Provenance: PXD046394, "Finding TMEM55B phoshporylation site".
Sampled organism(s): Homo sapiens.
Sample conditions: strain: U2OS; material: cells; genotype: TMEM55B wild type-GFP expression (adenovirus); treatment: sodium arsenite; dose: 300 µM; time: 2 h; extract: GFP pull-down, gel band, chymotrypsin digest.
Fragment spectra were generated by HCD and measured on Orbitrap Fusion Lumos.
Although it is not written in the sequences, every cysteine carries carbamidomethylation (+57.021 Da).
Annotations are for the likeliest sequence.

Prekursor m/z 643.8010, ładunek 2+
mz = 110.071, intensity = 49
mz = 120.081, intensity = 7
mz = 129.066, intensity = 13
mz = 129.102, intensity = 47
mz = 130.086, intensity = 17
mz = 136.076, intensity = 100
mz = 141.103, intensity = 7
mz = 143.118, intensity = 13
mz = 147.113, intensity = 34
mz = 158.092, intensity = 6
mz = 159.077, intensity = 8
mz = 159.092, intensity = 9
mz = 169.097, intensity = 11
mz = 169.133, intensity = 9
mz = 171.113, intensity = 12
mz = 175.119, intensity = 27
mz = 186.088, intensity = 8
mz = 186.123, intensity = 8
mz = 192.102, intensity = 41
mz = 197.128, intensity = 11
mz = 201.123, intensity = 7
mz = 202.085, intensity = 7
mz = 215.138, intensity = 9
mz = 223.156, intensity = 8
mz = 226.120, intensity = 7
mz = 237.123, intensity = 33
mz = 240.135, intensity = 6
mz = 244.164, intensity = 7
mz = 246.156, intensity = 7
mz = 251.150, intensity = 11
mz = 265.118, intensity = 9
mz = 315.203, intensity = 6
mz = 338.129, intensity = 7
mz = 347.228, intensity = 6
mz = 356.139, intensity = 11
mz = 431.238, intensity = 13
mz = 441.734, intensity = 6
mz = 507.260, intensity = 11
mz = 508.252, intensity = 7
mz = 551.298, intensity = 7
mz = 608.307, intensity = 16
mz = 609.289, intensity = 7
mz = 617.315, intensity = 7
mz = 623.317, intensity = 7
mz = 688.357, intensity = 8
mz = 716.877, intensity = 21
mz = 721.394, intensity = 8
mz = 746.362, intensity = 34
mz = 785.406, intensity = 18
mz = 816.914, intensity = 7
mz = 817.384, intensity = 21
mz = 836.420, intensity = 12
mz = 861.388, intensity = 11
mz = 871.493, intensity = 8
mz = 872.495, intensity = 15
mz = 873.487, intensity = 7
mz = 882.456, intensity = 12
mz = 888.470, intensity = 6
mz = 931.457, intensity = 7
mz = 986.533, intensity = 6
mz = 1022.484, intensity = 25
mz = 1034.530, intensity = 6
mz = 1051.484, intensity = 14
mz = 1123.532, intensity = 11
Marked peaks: y1 +K = 147.113, y3 +TV = 347.228, y4 +C = 507.260, y5 +T = 608.307, y6 +L = 721.394, y7 +D = 836.420, y9 +GE = 1022.484, y10 +T = 1123.532, b2 +YT = 265.118, y1-H2O = 129.102, y1-NH3 = 130.086, a2 = 237.123, imm(Y) = 136.076
Proposed peptides: {"YTGEDLTCTVK": 0.99}
PTMs: only the fixed ones
Formula: C54H87N13O21S
Precursor error: +1.1 ppm
Share of listed intensity explained: 36%
Bonds covered: 8 of 10
Organism: Homo sapiens
Stretches of unproven order: G3-E4, T9-V10